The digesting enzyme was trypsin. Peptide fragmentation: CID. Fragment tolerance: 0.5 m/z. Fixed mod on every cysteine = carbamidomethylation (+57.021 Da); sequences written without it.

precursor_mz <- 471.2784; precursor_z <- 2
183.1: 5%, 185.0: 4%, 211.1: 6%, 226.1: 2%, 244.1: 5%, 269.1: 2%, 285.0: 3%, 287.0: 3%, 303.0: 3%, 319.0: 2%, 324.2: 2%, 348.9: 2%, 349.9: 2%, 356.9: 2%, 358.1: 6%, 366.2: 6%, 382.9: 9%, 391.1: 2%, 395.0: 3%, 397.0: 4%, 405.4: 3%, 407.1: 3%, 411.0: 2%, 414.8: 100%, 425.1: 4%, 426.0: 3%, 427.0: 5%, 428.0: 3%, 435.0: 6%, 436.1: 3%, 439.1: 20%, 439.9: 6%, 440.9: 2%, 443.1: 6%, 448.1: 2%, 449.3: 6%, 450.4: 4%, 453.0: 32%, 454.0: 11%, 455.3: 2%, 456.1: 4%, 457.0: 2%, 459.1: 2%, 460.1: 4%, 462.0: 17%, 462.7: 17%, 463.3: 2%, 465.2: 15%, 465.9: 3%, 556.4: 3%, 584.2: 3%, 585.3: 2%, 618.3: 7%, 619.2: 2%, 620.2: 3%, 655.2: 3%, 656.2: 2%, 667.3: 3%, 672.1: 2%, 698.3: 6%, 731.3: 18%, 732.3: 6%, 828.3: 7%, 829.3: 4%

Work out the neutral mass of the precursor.
The value is 940.542 Da, the product of (m/z − 1.00728) and 2.

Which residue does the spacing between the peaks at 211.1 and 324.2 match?
Gap 113.1: leucine or isoleucine (L/I), residue mass 113.1.

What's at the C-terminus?
Lysine, i.e. K.

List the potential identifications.
LPLM[+15.9949]INPK
Match probability: 0.95

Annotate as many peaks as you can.
- 183.1: a2
- 211.1: b2
- 244.1: y2
- 324.2: b3
- 358.1: y3
- 414.8: y7^2+
- 453.0: b4-H2O
- 454.0: b4-H2O M+1
- 462.0: precursor-H2O^2+
- 584.2: b5
- 618.3: y5
- 619.2: y5 M+1
- 698.3: b6
- 731.3: y6
- 732.3: y6 M+1
- 828.3: y7
- 829.3: y7 M+1

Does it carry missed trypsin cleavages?
Count: 0.